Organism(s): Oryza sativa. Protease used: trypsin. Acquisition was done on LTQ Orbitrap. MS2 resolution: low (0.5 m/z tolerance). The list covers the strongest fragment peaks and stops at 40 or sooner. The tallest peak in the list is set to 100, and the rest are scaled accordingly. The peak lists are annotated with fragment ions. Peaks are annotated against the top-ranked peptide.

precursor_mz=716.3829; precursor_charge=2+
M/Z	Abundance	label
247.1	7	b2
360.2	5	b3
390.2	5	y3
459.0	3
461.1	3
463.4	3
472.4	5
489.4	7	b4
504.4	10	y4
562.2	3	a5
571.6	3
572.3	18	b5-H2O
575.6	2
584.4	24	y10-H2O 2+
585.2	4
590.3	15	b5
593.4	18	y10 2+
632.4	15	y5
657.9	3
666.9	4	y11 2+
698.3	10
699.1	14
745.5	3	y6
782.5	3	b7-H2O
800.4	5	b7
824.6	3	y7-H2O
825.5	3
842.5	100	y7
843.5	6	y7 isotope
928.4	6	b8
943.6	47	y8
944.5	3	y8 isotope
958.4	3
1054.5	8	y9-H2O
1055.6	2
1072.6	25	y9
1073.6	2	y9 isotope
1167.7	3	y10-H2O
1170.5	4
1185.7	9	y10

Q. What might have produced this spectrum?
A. VFIETPIQNTNR
Estimated probability: 0.99

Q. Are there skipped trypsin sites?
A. There are none.

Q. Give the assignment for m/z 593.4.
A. At m/z 593.4: y10 2+, corresponding to the last 10 residues (IETPIQNTNR), charge 2+.

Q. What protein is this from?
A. Glutamate synthase 1 [NADH], chloroplastic (Os01g0681900, Q0JKD0), residues 1377 to 1388; the same sequence is also encoded elsewhere (other genes: 1).

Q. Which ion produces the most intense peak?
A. The ion at m/z 842.5 is y7, corresponding to the last 7 residues (PIQNTNR), charge 1+.